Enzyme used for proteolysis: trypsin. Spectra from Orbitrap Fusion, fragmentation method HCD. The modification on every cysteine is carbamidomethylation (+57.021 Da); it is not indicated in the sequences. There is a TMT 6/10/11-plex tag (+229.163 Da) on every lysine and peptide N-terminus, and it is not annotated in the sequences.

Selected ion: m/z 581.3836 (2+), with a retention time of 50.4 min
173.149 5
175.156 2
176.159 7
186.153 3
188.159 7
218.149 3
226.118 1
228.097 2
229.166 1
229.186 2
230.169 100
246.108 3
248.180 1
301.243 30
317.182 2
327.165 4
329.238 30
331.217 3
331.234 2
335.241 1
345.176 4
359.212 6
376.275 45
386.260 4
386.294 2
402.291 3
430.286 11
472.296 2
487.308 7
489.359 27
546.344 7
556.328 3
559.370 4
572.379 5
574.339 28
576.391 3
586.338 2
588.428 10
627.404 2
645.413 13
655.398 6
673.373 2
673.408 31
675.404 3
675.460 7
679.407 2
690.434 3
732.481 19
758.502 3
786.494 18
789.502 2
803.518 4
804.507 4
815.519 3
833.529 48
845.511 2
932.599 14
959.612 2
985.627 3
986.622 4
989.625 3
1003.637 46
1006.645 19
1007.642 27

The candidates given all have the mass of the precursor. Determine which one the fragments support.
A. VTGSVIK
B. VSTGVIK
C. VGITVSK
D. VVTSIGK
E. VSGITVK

Which one? A, VTGSVIK. Matching b and y ions: 12 for A, 8 for B, 5 for C, 4 for D and 5 for E.

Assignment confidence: firm
Fragment ions:
228.097 TGS-H2O internal
230.169 tag ion
246.108 TGS internal
301.243 a1
329.238 b1
345.176 TGSV internal
376.275 y1
402.291 a2
430.286 b2
487.308 b3
489.359 y2
546.344 a4
556.328 b4-H2O
572.379 parent-H2O++
574.339 b4
588.428 y3
645.413 a5
655.398 b5-H2O
673.408 b5
675.460 y4
732.481 y5
786.494 b6
815.519 y6-H2O
833.529 y6